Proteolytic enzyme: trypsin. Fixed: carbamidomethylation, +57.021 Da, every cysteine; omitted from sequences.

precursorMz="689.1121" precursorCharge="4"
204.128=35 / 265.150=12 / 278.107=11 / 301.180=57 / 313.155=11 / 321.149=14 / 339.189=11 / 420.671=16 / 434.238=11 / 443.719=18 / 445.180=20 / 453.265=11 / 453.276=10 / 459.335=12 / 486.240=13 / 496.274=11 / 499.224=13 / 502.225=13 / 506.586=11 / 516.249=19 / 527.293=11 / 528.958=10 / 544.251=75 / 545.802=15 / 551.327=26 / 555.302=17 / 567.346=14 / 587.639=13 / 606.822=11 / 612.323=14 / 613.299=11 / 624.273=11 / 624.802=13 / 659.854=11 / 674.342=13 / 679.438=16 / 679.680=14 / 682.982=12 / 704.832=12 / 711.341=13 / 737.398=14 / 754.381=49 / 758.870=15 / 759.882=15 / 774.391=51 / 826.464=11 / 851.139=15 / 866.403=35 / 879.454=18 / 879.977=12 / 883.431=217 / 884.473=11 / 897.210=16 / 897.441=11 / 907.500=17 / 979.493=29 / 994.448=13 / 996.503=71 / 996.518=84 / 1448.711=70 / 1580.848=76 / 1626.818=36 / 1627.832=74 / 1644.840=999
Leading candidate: VGNCLPLELIPVGTM(+15.99)VHNIELHPGK
Probability: 90%
Alternatives: none
Formula: C122H201N33O35S2
Bond coverage: 11 of 24
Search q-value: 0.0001
Observed mass: 2752.419 Da
Residues the ladder does not order: V1-L5, P6-L7, G13-H17, I19-E20, L21-H22, P23-K25
Annotated peaks:
204.128=35 "n/a" / 265.150=12 "y7+++" / 278.107=11 "n/a" / 301.180=57 "y3" / 313.155=11 "n/a" / 321.149=14 "n/a" / 339.189=11 "n/a" / 420.671=16 "n/a" / 434.238=11 "n/a" / 443.719=18 "n/a" / 445.180=20 "internal-GNCL" / 453.265=11 "internal-LPLE" / 453.276=10 "n/a" / 459.335=12 "n/a" / 486.240=13 "n/a" / 496.274=11 "n/a" / 499.224=13 "n/a" / 502.225=13 "n/a" / 506.586=11 "n/a" / 516.249=19 "n/a" / 527.293=11 "n/a" / 528.958=10 "n/a" / 544.251=75 "b5" / 545.802=15 "n/a" / 551.327=26 "y5" / 555.302=17 "n/a" / 567.346=14 "n/a" / 587.639=13 "n/a" / 606.822=11 "n/a" / 612.323=14 "n/a" / 613.299=11 "n/a" / 624.273=11 "b6-NH3" / 624.802=13 "n/a" / 659.854=11 "n/a" / 674.342=13 "n/a" / 679.438=16 "n/a" / 679.680=14 "n/a" / 682.982=12 "n/a" / 704.832=12 "n/a" / 711.341=13 "n/a" / 737.398=14 "y20+++" / 754.381=49 "b7" / 758.870=15 "n/a" / 759.882=15 "n/a" / 774.391=51 "y14++" / 826.464=11 "n/a" / 851.139=15 "n/a" / 866.403=35 "b8-NH3" / 879.454=18 "y16++" / 879.977=12 "n/a" / 883.431=217 "b8" / 884.473=11 "n/a" / 897.210=16 "n/a" / 897.441=11 "n/a" / 907.500=17 "y8" / 979.493=29 "b9-NH3" / 994.448=13 "n/a" / 996.503=71 "n/a" / 996.518=84 "b9" / 1448.711=70 "y13" / 1580.848=76 "y15-CH4SO" / 1626.818=36 "y15-H2O" / 1627.832=74 "y15-NH3" / 1644.840=999 "y15"